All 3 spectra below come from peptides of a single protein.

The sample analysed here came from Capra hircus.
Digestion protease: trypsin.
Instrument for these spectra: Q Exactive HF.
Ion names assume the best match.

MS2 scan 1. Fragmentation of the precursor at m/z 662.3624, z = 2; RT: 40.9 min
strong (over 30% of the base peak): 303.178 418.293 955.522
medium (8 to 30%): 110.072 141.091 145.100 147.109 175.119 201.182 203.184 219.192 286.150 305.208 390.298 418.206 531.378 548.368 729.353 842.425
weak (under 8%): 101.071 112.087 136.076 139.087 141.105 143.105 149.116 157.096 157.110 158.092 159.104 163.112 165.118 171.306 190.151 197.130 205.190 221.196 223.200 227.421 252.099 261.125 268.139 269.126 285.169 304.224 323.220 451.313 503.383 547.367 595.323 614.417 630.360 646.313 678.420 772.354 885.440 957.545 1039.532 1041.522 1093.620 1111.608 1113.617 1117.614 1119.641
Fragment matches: 175.119 -> y_1, 303.178 -> y_2, 418.206 -> y_3, 646.313 -> y_5, 418.293 -> b_1, 531.378 -> b_2, 678.420 -> b_3, 158.092 -> y_1-NH3, 285.169 -> y_2-H2O, 286.150 -> y_2-NH3, 729.353 -> y_6-CH4SO, 614.417 -> b_3-CH4SO, 390.298 -> a_1, 503.383 -> a_2, 261.125 -> internal LM(ox), 101.071 -> imm(Q), 112.087 -> imm(R-NH3)
Potential peptides:
1. (itraq8)-LLM(ox)LDDQR (near certain, 99%)

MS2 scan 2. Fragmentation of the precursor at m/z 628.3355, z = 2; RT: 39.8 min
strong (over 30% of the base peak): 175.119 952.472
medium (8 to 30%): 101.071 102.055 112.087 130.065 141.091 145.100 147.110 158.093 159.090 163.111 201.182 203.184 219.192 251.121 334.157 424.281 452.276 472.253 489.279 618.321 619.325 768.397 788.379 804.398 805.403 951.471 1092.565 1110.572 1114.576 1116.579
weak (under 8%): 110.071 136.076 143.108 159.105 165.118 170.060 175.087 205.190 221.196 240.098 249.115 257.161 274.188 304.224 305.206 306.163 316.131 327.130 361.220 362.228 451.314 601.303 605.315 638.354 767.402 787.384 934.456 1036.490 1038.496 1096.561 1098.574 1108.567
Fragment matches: 175.119 -> y_1, 274.188 -> y_2, 361.220 -> y_3, 489.279 -> y_4, 618.321 -> y_5, 804.398 -> y_6, 452.276 -> b_1, 638.354 -> b_2, 767.402 -> b_3, 158.093 -> y_1-NH3, 257.161 -> y_2-NH3, 472.253 -> y_4-NH3, 101.071 -> imm(Q), 102.055 -> imm(E), 112.087 -> imm(R-NH3), 159.090 -> imm(W)
Potential peptides:
1. (itraq8)-FWEQSVR (near certain, 99%)

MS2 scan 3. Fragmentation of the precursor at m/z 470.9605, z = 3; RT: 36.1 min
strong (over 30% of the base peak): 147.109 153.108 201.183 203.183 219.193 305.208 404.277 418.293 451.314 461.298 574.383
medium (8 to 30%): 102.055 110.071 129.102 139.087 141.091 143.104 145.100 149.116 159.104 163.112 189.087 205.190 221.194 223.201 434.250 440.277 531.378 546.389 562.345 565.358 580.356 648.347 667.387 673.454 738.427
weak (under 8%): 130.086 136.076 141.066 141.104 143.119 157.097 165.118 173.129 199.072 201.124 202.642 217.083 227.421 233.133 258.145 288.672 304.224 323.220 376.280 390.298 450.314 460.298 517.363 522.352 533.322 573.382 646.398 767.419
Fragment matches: 451.314 -> y_1, 580.356 -> y_2, 667.387 -> y_3, 738.427 -> y_4, 404.277 -> b_1, 461.298 -> b_2, 574.383 -> b_3, 673.454 -> b_4, 562.345 -> y_2-H2O, 376.280 -> a_1, 546.389 -> a_3, 102.055 -> imm(E), 305.208 -> whole tag
Potential peptides:
1. (itraq8)-VGLVASEK(itraq8) (near certain, 99%)

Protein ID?
Glucosylceramidase (GBA1, A0A8C2N4S9).

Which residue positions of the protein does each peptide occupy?
LLMLDDQR (372-379), FWEQSVR (441-447), VGLVASEK (528-535).

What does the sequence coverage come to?
They account for 23 of the protein's 591 residues (4%).